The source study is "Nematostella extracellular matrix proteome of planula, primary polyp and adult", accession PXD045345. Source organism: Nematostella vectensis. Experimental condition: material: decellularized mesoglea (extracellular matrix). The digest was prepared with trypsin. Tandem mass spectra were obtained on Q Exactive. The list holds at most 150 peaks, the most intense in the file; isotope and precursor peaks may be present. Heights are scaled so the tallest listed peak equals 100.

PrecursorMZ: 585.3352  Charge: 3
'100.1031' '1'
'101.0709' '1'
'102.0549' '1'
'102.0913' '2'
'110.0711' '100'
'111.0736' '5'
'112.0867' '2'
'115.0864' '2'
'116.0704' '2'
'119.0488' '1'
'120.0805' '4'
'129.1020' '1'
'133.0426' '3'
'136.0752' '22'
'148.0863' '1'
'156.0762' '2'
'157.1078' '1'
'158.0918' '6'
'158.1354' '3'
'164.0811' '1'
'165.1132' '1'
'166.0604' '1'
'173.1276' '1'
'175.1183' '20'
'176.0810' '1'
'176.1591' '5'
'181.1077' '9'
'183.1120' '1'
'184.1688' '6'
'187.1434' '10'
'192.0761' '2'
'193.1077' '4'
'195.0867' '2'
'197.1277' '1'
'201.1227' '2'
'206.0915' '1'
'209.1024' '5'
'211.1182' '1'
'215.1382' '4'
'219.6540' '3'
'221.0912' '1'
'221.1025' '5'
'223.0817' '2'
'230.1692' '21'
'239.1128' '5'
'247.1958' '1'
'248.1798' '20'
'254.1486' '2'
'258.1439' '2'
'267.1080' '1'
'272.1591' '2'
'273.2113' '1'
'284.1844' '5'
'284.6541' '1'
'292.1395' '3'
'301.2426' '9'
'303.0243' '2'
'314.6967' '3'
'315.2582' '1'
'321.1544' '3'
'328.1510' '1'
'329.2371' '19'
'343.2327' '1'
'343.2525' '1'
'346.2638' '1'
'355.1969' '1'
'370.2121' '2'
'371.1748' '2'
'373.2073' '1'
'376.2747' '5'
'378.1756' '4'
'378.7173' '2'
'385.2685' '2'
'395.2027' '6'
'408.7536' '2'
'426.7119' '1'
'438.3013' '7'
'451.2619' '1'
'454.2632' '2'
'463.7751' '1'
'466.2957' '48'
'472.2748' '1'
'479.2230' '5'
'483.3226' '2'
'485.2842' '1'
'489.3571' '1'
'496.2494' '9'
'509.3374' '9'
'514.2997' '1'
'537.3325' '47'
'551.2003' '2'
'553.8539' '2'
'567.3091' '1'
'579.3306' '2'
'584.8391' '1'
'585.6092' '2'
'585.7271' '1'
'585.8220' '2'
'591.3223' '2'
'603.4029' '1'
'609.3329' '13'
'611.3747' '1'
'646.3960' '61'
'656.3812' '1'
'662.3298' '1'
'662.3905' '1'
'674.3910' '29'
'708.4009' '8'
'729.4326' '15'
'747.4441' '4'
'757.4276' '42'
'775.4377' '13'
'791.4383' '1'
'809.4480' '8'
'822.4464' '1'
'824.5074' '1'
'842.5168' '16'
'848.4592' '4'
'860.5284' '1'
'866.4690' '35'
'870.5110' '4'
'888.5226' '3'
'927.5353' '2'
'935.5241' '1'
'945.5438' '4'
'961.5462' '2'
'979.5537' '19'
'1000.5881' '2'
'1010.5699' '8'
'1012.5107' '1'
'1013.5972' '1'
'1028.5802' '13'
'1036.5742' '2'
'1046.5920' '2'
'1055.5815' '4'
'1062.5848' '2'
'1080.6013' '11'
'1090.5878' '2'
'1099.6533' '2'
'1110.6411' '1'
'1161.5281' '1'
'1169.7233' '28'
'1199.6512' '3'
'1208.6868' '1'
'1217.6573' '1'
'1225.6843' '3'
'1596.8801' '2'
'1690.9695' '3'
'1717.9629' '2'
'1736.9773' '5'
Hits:
- [TMT6plex]-VHAHTLGTVITGYR	99%
Formula: C76[13C]4H129N22[15N]O21
Monoisotopic mass: 1752.9838 Da
Precursor mass error: -0.0 ppm
Protein match: peptidylglycine monooxygenase (NEMVEDRAFT_v1g230646, A7SPI1)
Residues: 180-193
Annotated peaks: 110.0711 -> imm H, 646.3960 -> a4, 466.2957 -> b2, 537.3325 -> b3, 757.4276 -> b5-H2O, 866.4690 -> y8, 674.3910 -> b4, 136.0752 -> imm Y, 230.1692 -> intact tag, 175.1183 -> y1, 979.5537 -> y9, 329.2371 -> b1, 775.4377 -> b5, 609.3329 -> y5, 1028.5802 -> b8-H2O, 1080.6013 -> y10, 187.1434 -> TL-CO internal, 496.2494 -> y4, 509.3374 -> a3, 301.2426 -> a1, 181.1077 -> HA-CO internal, 708.4009 -> y6, 809.4480 -> y7, 438.3013 -> a2, 158.0918 -> y1-NH3, 395.2027 -> y3, 111.0736 -> imm H 13C, 209.1024 -> HA internal, 479.2230 -> y4-NH3, 239.1128 -> HT internal, 221.1025 -> HT-H2O internal, 747.4441 -> a5, 848.4592 -> y8-H2O, 215.1382 -> TL internal, 945.5438 -> b7, 378.1756 -> y3-NH3, 870.5110 -> b6-H2O, 1199.6512 -> y11-H2O, 888.5226 -> b6, 321.1544 -> y2-NH3, 112.0867 -> imm R-NH3, 272.1591 -> TLG internal, 579.3306 -> parent-H2O+++, 254.1486 -> TLG-H2O internal, 1062.5848 -> y10-H2O, 201.1227 -> TV internal, 927.5353 -> b7-H2O, 258.1439 -> GTV internal, 961.5462 -> y9-H2O, 591.3223 -> y5-H2O, 1046.5920 -> b8, 173.1276 -> TV-CO internal, 860.5284 -> a6, 221.0912 -> GY internal, 791.4383 -> y7-H2O, 197.1277 -> TL-H2O internal, 157.1078 -> y1-H2O, 656.3812 -> b4-H2O, 211.1182 -> HT-CO internal, 183.1120 -> TV-H2O internal, 373.2073 -> TLGT internal, 1217.6573 -> y11